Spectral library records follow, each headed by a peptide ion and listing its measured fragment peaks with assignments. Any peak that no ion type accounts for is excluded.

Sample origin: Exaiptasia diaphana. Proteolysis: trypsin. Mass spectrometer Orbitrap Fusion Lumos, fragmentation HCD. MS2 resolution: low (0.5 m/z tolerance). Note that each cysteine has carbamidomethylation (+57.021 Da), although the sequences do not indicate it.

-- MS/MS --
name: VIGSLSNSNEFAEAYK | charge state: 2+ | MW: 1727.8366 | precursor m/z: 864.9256
moz: 120.1 int: 153 ann: Imm-F; moz: 129.2 int: 302 ann: y1-H2O+; moz: 136.1 int: 192 ann: Imm-Y; moz: 147.1 int: 205 ann: y1+; moz: 185.2 int: 999 ann: a2+; moz: 213.2 int: 480 ann: b2+; moz: 270.2 int: 186 ann: b3+; moz: 310.2 int: 232 ann: y2+;
moz: 329.2 int: 104 ann: a4+; moz: 339.3 int: 262 ann: b4-H2O+; moz: 357.2 int: 205 ann: b4+; moz: 381.3 int: 245 ann: y3+; moz: 442.4 int: 100 ann: a5+; moz: 510.3 int: 292 ann: y4+; moz: 581.4 int: 292 ann: y5+; moz: 582.3 int: 85 ann: y5+ isotope;
moz: 671.4 int: 111 ann: b7+; moz: 728.4 int: 256 ann: y6+; moz: 729.5 int: 146 ann: y6+ isotope; moz: 741.5 int: 87 ann: b8-NH3+; moz: 857.5 int: 141 ann: y7+; moz: 971.5 int: 214 ann: y8+; moz: 972.5 int: 159 ann: y8+ isotope; moz: 1058.6 int: 248 ann: y9+;
moz: 1059.6 int: 167 ann: y9+ isotope; moz: 1172.6 int: 240 ann: y10+; moz: 1173.6 int: 156 ann: y10+ isotope; moz: 1259.6 int: 428 ann: y11+; moz: 1260.6 int: 360 ann: y11+ isotope; moz: 1516.8 int: 117 ann: y14+
Match confidence: near certain, 99%